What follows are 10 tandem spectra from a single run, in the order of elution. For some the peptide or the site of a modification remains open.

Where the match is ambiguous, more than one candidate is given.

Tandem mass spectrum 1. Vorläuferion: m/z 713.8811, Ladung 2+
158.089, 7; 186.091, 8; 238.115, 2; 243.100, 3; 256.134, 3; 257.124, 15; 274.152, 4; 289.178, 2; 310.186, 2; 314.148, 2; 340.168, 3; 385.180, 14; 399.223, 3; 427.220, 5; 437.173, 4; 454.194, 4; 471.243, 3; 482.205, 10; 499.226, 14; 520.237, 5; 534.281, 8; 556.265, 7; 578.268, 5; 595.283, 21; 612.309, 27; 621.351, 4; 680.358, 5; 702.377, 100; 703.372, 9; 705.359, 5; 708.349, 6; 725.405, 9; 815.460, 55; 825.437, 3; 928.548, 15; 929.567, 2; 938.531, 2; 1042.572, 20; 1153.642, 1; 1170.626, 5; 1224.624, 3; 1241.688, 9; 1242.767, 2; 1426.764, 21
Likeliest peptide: QQQQVHQVYIR [75%]
Marked peaks:
158.089, 7 <y1-NH3>; 186.091, 8 <?>; 238.115, 2 <?>; 243.100, 3 <?>; 256.134, 3 <?>; 257.124, 15 <b2>; 274.152, 4 <?>; 289.178, 2 <?>; 310.186, 2 <?>; 314.148, 2 <?>; 340.168, 3 <?>; 385.180, 14 <b3>; 399.223, 3 <?>; 427.220, 5 <?>; 437.173, 4 <?>; 454.194, 4 <?>; 471.243, 3 <?>; 482.205, 10 <?>; 499.226, 14 <?>; 520.237, 5 <?>; 534.281, 8 <?>; 556.265, 7 <?>; 578.268, 5 <?>; 595.283, 21 <b5-NH3>; 612.309, 27 <b5>; 621.351, 4 <?>; 680.358, 5 <?>; 702.377, 100 <?>; 703.372, 9 <?>; 705.359, 5 <precursor-NH3²⁺>; 708.349, 6 <?>; 725.405, 9 <?>; 815.460, 55 <y6>; 825.437, 3 <?>; 928.548, 15 <?>; 929.567, 2 <?>; 938.531, 2 <?>; 1042.572, 20 <y8>; 1153.642, 1 <?>; 1170.626, 5 <y9>; 1224.624, 3 <?>; 1241.688, 9 <?>; 1242.767, 2 <?>; 1426.764, 21 <?>

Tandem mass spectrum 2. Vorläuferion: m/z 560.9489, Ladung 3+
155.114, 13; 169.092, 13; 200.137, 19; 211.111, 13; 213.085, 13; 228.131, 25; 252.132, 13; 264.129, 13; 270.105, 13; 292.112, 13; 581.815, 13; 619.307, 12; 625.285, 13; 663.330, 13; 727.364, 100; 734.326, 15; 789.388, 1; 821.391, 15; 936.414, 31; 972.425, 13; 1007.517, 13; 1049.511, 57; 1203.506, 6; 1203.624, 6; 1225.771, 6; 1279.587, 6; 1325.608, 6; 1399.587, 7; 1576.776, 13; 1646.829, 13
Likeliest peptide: NLGAYIIDSDHLGHR [90%]
Monoisotopic mass: 1679.8380 Da
Error: -7.8 ppm
Residues whose order the peaks leave open: N1-L2, G3-A4, Y5-I6, S9-R15
Marked peaks:
155.114, 13 <?>; 169.092, 13 <?>; 200.137, 19 <a2>; 211.111, 13 <b2-NH3>; 213.085, 13 <?>; 228.131, 25 <b2>; 252.132, 13 <?>; 264.129, 13 <?>; 270.105, 13 <?>; 292.112, 13 <?>; 581.815, 13 <?>; 619.307, 12 <?>; 625.285, 13 <?>; 663.330, 13 <y11²⁺>; 727.364, 100 <y13²⁺>; 734.326, 15 <?>; 789.388, 1 <?>; 821.391, 15 <y7>; 936.414, 31 <y8>; 972.425, 13 <?>; 1007.517, 13 <?>; 1049.511, 57 <y9>; 1203.506, 6 <?>; 1203.624, 6 <?>; 1225.771, 6 <?>; 1279.587, 6 <?>; 1325.608, 6 <?>; 1399.587, 7 <?>; 1576.776, 13 <?>; 1646.829, 13 <?>

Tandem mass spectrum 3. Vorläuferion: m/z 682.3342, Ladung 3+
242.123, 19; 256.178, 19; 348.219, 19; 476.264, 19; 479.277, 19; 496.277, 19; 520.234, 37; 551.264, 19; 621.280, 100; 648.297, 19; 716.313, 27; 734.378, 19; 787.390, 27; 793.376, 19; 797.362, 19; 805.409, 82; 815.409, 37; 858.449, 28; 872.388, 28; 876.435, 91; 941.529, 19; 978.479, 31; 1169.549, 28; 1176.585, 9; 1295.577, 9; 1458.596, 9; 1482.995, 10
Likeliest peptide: KC(+57.02)SNEPVGPSIAALTSEER [90%]
Monoisotopic mass: 2043.9895 Da
Error: -4.3 ppm
Residues whose order the peaks leave open: K1-P6, V7-G8, P9-I11, S16-R19
Marked peaks:
242.123, 19 <?>; 256.178, 19 <?>; 348.219, 19 <?>; 476.264, 19 <?>; 479.277, 19 <?>; 496.277, 19 <?>; 520.234, 37 <y4>; 551.264, 19 <?>; 621.280, 100 <y5>; 648.297, 19 <?>; 716.313, 27 <b6>; 734.378, 19 <y6>; 787.390, 27 <y7-H2O>; 793.376, 19 <?>; 797.362, 19 <b7-H2O>; 805.409, 82 <y7>; 815.409, 37 <?>; 858.449, 28 <?>; 872.388, 28 <b8>; 876.435, 91 <y8>; 941.529, 19 <?>; 978.479, 31 <?>; 1169.549, 28 <b11>; 1176.585, 9 <?>; 1295.577, 9 <?>; 1458.596, 9 <?>; 1482.995, 10 <?>

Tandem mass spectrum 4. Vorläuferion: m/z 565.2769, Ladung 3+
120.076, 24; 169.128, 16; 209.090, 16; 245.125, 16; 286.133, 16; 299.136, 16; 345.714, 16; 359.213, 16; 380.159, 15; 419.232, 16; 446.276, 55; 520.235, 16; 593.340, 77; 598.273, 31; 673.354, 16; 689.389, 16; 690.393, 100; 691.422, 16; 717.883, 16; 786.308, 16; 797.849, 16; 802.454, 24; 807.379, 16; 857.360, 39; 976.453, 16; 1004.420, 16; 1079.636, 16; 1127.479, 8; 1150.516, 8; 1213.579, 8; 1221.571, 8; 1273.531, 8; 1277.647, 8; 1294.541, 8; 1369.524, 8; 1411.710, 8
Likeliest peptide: VC(+57.02)FAHGGGAFPFTIGR [90%]
Monoisotopic mass: 1692.8195 Da
Error: -6.3 ppm
Residues whose order the peaks leave open: V1-A9, T13-R16
Marked peaks:
120.076, 24 <?>; 169.128, 16 <?>; 209.090, 16 <?>; 245.125, 16 <?>; 286.133, 16 <?>; 299.136, 16 <b5-H2O²⁺>; 345.714, 16 <?>; 359.213, 16 <?>; 380.159, 15 <?>; 419.232, 16 <y7²⁺>; 446.276, 55 <y4>; 520.235, 16 <?>; 593.340, 77 <y5>; 598.273, 31 <?>; 673.354, 16 <y6-NH3>; 689.389, 16 <?>; 690.393, 100 <y6>; 691.422, 16 <?>; 717.883, 16 <?>; 786.308, 16 <?>; 797.849, 16 <?>; 802.454, 24 <?>; 807.379, 16 <?>; 857.360, 39 <b9>; 976.453, 16 <?>; 1004.420, 16 <?>; 1079.636, 16 <?>; 1127.479, 8 <?>; 1150.516, 8 <?>; 1213.579, 8 <?>; 1221.571, 8 <?>; 1273.531, 8 <?>; 1277.647, 8 <?>; 1294.541, 8 <?>; 1369.524, 8 <?>; 1411.710, 8 <?>

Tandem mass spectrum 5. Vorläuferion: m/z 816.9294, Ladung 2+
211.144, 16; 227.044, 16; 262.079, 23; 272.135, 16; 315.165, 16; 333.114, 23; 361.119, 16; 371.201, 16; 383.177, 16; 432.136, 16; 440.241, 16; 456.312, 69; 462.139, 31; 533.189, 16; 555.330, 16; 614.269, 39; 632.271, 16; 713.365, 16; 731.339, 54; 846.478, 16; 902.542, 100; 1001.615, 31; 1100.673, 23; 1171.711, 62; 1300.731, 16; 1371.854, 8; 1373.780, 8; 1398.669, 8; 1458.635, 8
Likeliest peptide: TC(+57.02)AEAVVPSYVPIVK [90%]
Monoisotopic mass: 1631.8593 Da
Error: -9.2 ppm
Residues whose order the peaks leave open: T1-A3, P8-V11, P12-K15
Marked peaks:
211.144, 16 <int. PI>; 227.044, 16 <?>; 262.079, 23 <?>; 272.135, 16 <?>; 315.165, 16 <?>; 333.114, 23 <?>; 361.119, 16 <int. C(+57.02)AE>; 371.201, 16 <?>; 383.177, 16 <?>; 432.136, 16 <?>; 440.241, 16 <?>; 456.312, 69 <y4>; 462.139, 31 <?>; 533.189, 16 <?>; 555.330, 16 <?>; 614.269, 39 <b6-H2O>; 632.271, 16 <b6>; 713.365, 16 <?>; 731.339, 54 <b7>; 846.478, 16 <?>; 902.542, 100 <y8>; 1001.615, 31 <y9>; 1100.673, 23 <y10>; 1171.711, 62 <y11>; 1300.731, 16 <y12>; 1371.854, 8 <?>; 1373.780, 8 <?>; 1398.669, 8 <?>; 1458.635, 8 <?>

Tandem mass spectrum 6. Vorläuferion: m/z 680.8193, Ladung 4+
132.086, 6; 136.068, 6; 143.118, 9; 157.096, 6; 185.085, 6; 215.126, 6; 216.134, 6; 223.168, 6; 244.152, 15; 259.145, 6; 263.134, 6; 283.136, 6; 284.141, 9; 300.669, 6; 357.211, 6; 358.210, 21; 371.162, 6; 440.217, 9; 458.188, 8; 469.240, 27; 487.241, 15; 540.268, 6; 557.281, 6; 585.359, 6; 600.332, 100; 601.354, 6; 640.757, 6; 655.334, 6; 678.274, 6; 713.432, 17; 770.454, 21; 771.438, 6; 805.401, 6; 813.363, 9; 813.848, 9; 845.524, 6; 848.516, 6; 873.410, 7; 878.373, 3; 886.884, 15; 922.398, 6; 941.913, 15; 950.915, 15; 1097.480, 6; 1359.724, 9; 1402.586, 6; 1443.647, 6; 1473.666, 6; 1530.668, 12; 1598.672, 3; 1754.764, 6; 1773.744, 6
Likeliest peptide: NPWSM(+15.99)DENLM(+15.99)HISYEAGILENPK [45%]
Marked peaks:
132.086, 6 <?>; 136.068, 6 <?>; 143.118, 9 <?>; 157.096, 6 <?>; 185.085, 6 <?>; 215.126, 6 <?>; 216.134, 6 <?>; 223.168, 6 <?>; 244.152, 15 <?>; 259.145, 6 <?>; 263.134, 6 <?>; 283.136, 6 <?>; 284.141, 9 <?>; 300.669, 6 <y5²⁺>; 357.211, 6 <y6²⁺>; 358.210, 21 <y3>; 371.162, 6 <?>; 440.217, 9 <?>; 458.188, 8 <?>; 469.240, 27 <y4-H2O>; 487.241, 15 <y4>; 540.268, 6 <?>; 557.281, 6 <?>; 585.359, 6 <?>; 600.332, 100 <y5>; 601.354, 6 <?>; 640.757, 6 <?>; 655.334, 6 <?>; 678.274, 6 <?>; 713.432, 17 <y6>; 770.454, 21 <y7>; 771.438, 6 <?>; 805.401, 6 <?>; 813.363, 9 <?>; 813.848, 9 <?>; 845.524, 6 <?>; 848.516, 6 <?>; 873.410, 7 <?>; 878.373, 3 <?>; 886.884, 15 <?>; 922.398, 6 <?>; 941.913, 15 <?>; 950.915, 15 <?>; 1097.480, 6 <?>; 1359.724, 9 <?>; 1402.586, 6 <?>; 1443.647, 6 <?>; 1473.666, 6 <?>; 1530.668, 12 <?>; 1598.672, 3 <?>; 1754.764, 6 <?>; 1773.744, 6 <?>

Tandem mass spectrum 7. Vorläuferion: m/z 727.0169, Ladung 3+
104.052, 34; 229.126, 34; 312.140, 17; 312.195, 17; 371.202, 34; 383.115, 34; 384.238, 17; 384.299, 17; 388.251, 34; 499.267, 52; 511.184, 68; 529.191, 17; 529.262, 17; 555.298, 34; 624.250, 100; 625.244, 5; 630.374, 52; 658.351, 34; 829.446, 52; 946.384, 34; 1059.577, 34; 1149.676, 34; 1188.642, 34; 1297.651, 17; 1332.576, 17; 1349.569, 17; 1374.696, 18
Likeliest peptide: EGGGNNLYGEEMVQALEQLK [90%]
Monoisotopic mass: 2178.0263 Da
Error: +1.2 ppm
Residues whose order the peaks leave open: E1-N6, L7-Y8, G9-E10, M12-A15, L16-E17, Q18-K20
Marked peaks:
104.052, 34 <immonium M>; 229.126, 34 <?>; 312.140, 17 <?>; 312.195, 17 <?>; 371.202, 34 <?>; 383.115, 34 <?>; 384.238, 17 <?>; 384.299, 17 <?>; 388.251, 34 <y3>; 499.267, 52 <?>; 511.184, 68 <b6-H2O>; 529.191, 17 <b6>; 529.262, 17 <?>; 555.298, 34 <?>; 624.250, 100 <?>; 625.244, 5 <b7-NH3>; 630.374, 52 <y5>; 658.351, 34 <?>; 829.446, 52 <?>; 946.384, 34 <?>; 1059.577, 34 <y9>; 1149.676, 34 <?>; 1188.642, 34 <y10>; 1297.651, 17 <?>; 1332.576, 17 <b13-H2O>; 1349.569, 17 <?>; 1374.696, 18 <y12>

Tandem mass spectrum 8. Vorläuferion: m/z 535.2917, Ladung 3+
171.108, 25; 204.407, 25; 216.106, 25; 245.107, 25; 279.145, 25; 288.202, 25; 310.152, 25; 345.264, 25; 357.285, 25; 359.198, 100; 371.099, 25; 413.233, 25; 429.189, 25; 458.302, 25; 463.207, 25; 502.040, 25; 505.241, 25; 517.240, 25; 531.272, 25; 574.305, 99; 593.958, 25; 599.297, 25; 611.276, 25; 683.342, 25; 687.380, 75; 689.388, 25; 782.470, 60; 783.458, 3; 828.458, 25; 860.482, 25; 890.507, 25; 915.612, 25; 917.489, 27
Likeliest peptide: GLELYLDLLSQPSR [90%]
Monoisotopic mass: 1602.8617 Da
Error: -5.3 ppm
Residues whose order the peaks leave open: G1-L4, Y5-L6, D7-L8, S10-Q11, P12-R14
Marked peaks:
171.108, 25 <?>; 204.407, 25 <?>; 216.106, 25 <?>; 245.107, 25 <?>; 279.145, 25 <?>; 288.202, 25 <?>; 310.152, 25 <?>; 345.264, 25 <?>; 357.285, 25 <?>; 359.198, 100 <y3>; 371.099, 25 <?>; 413.233, 25 <b4>; 429.189, 25 <?>; 458.302, 25 <?>; 463.207, 25 <?>; 502.040, 25 <?>; 505.241, 25 <?>; 517.240, 25 <?>; 531.272, 25 <?>; 574.305, 99 <y5>; 593.958, 25 <?>; 599.297, 25 <?>; 611.276, 25 <?>; 683.342, 25 <?>; 687.380, 75 <y6>; 689.388, 25 <b6>; 782.470, 60 <?>; 783.458, 3 <?>; 828.458, 25 <?>; 860.482, 25 <?>; 890.507, 25 <?>; 915.612, 25 <?>; 917.489, 27 <b8>

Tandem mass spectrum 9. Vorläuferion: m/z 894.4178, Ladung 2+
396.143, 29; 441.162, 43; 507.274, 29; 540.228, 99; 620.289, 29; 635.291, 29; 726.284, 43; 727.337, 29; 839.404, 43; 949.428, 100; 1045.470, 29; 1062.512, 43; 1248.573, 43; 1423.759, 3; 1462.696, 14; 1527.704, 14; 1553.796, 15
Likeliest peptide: (-17.03)-QDVDVWLWQQEGSSK [90%]
Monoisotopic mass: 1786.8162 Da
Error: +2.7 ppm
Residues whose order the peaks leave open: Q1-V3, W8-Q9, Q10-K15
Marked peaks:
396.143, 29 <?>; 441.162, 43 <b4>; 507.274, 29 <?>; 540.228, 99 <b5>; 620.289, 29 <?>; 635.291, 29 <y6>; 726.284, 43 <?>; 727.337, 29 <?>; 839.404, 43 <b7>; 949.428, 100 <y8>; 1045.470, 29 <?>; 1062.512, 43 <y9>; 1248.573, 43 <?>; 1423.759, 3 <?>; 1462.696, 14 <y12>; 1527.704, 14 <?>; 1553.796, 15 <?>

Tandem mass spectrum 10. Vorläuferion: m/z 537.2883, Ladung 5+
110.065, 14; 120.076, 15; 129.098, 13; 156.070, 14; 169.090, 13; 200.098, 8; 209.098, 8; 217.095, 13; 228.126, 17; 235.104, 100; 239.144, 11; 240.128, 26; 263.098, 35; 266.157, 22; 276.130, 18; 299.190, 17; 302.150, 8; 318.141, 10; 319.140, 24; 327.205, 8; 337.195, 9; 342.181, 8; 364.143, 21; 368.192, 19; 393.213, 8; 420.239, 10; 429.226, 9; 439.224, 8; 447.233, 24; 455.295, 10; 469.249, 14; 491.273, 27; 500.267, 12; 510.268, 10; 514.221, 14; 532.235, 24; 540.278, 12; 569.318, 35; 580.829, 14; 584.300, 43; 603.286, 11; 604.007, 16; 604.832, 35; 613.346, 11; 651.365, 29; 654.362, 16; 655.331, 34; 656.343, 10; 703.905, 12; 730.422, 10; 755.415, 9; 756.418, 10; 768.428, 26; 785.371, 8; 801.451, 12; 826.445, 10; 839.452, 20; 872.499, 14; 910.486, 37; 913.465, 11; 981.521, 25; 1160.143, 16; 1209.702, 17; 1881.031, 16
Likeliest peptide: DFTPAAQAAFQKVVAGVAAALAHKYH [99%]
Monoisotopic mass: 2681.4078 Da
Error: -1.0 ppm
Residues whose order the peaks leave open: D1-F2, P4-A5, F10-K12, G16-V17, Y25-H26
Marked peaks:
110.065, 14 <?>; 120.076, 15 <?>; 129.098, 13 <?>; 156.070, 14 <?>; 169.090, 13 <?>; 200.098, 8 <?>; 209.098, 8 <?>; 217.095, 13 <?>; 228.126, 17 <?>; 235.104, 100 <a2>; 239.144, 11 <?>; 240.128, 26 <?>; 263.098, 35 <b2>; 266.157, 22 <?>; 276.130, 18 <?>; 299.190, 17 <?>; 302.150, 8 <?>; 318.141, 10 <?>; 319.140, 24 <y2>; 327.205, 8 <int. VVAG>; 337.195, 9 <int. AHK>; 342.181, 8 <?>; 364.143, 21 <b3>; 368.192, 19 <int. PAAQ>; 393.213, 8 <?>; 420.239, 10 <?>; 429.226, 9 <y3-H2O>; 439.224, 8 <?>; 447.233, 24 <y3>; 455.295, 10 <int. QKVV>; 469.249, 14 <?>; 491.273, 27 <y9²⁺>; 500.267, 12 <?>; 510.268, 10 <int. PAAQAA>; 514.221, 14 <b5-H2O>; 532.235, 24 <b5>; 540.278, 12 <?>; 569.318, 35 <y11²⁺>; 580.829, 14 <?>; 584.300, 43 <y4>; 603.286, 11 <b6>; 604.007, 16 <y17³⁺>; 604.832, 35 <y12²⁺>; 613.346, 11 <?>; 651.365, 29 <y19³⁺>; 654.362, 16 <y13²⁺>; 655.331, 34 <y5>; 656.343, 10 <?>; 703.905, 12 <y14²⁺>; 730.422, 10 <?>; 755.415, 9 <?>; 756.418, 10 <?>; 768.428, 26 <y6>; 785.371, 8 <?>; 801.451, 12 <?>; 826.445, 10 <?>; 839.452, 20 <y7>; 872.499, 14 <?>; 910.486, 37 <y8>; 913.465, 11 <b19-H2O²⁺>; 981.521, 25 <y9>; 1160.143, 16 <y23²⁺>; 1209.702, 17 <?>; 1881.031, 16 <y18>

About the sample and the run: Protease: trypsin.